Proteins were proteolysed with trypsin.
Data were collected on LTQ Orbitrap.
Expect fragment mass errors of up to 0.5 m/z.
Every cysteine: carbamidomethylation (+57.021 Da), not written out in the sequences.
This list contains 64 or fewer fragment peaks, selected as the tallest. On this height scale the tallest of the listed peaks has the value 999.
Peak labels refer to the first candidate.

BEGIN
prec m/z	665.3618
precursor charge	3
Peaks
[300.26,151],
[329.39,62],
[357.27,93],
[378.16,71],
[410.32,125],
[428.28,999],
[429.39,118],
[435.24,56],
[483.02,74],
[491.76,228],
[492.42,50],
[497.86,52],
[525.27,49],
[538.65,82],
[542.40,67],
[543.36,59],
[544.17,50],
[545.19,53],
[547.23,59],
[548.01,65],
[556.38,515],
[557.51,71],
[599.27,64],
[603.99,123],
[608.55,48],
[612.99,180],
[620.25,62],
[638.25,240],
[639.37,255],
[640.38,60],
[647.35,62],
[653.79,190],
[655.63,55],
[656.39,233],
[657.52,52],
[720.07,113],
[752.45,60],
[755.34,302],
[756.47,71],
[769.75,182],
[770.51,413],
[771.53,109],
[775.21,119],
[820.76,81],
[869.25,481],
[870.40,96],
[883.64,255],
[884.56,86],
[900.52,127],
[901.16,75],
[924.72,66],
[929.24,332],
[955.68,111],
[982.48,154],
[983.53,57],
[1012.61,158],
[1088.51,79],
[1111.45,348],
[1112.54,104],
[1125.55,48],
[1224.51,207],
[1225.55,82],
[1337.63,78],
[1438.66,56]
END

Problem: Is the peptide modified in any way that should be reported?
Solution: The answer is no.

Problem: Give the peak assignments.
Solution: 329.39 y6²⁺, 378.16 b7²⁺, 410.32 y4-H2O, 428.28 y4, 429.39 y4 M+1, 435.24 b8²⁺, 491.76 b9²⁺, 497.86 y9-H2O²⁺, 525.27 b5-H2O, 556.38 y5, 557.51 y5 M+1, 603.99 b11-H2O²⁺, 612.99 b11²⁺, 638.25 b6-H2O, 639.37 y6-H2O, 656.39 b6, 720.07 b13²⁺, 752.45 y7-H2O, 755.34 b7, 756.47 b7 M+1, 769.75 y14²⁺, 770.51 y7, 771.53 y7 M+1, 775.21 b14-H2O²⁺, 820.76 y15²⁺, 869.25 b8, 870.40 b8 M+1, 883.64 y8, 884.56 y8 M+1, 900.52 y16²⁺, 924.72 b17²⁺, 929.24 y17²⁺, 982.48 b9, 983.53 b9 M+1, 1012.61 y9, 1111.45 b10, 1112.54 b10 M+1, 1125.55 y10, 1224.51 b11, 1225.55 b11 M+1, 1337.63 b12, 1438.66 b13

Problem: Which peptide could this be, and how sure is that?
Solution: HGCTSIVNLELLTKPPSK
Confidence: 99%
Other candidates: none found

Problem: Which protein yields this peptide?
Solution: Glutamate synthase 1 [NADH], chloroplastic (Os01g0681900, Q0JKD0), residues 1971 to 1988 (shared; other genes: 1).

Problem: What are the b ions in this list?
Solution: b6, b7, b8, b9, b10, b11, b12, b13 and b17.

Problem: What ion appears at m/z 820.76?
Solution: m/z 820.76 represents y15²⁺, namely the last 15 residues (TSIVNLELLTKPPSK), charge 2+.